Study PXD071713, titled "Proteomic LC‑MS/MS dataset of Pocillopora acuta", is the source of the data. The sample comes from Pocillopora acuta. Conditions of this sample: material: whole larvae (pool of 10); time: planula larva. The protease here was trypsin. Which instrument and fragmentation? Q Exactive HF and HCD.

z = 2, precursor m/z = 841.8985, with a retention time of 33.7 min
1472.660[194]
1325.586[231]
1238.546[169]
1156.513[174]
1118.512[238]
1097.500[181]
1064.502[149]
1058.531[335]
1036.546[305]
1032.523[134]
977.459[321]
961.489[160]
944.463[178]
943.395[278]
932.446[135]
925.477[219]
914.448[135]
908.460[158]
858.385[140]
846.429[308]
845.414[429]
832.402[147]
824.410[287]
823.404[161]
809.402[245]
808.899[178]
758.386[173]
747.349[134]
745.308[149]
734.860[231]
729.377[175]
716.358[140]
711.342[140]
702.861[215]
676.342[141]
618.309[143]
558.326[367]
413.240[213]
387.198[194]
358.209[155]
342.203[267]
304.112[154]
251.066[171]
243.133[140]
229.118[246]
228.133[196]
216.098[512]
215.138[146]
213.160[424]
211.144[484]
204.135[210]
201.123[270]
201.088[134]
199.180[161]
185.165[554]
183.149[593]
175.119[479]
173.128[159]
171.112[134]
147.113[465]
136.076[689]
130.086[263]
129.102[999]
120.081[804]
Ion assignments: y1 +K at 147.113, y5 at 618.309, y8 +PFD at 977.459, y9 +S at 1064.502, y11 +SS at 1238.546, y12 +S at 1325.586, y13 +F at 1472.660, b2 +PL at 211.144, b3 +F at 358.209, y1-H2O at 129.102, y1-NH3 at 130.086, b9-H2O at 932.446, a2 at 183.149, immonium F at 120.081
Putative peptide: PLFSSSSPFDQDVEK
Est. probability: 0.99
Alternatives: none in contention
PTMs: none
Elemental formula: C75H111N17O27
Monoisotopic mass: 1681.7835 Da
Matched intensity: 30%
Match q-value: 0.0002
Measured neutral mass: 1681.782 Da
Stretches of unproven order: P1-L2, P8-D10, Q11-E14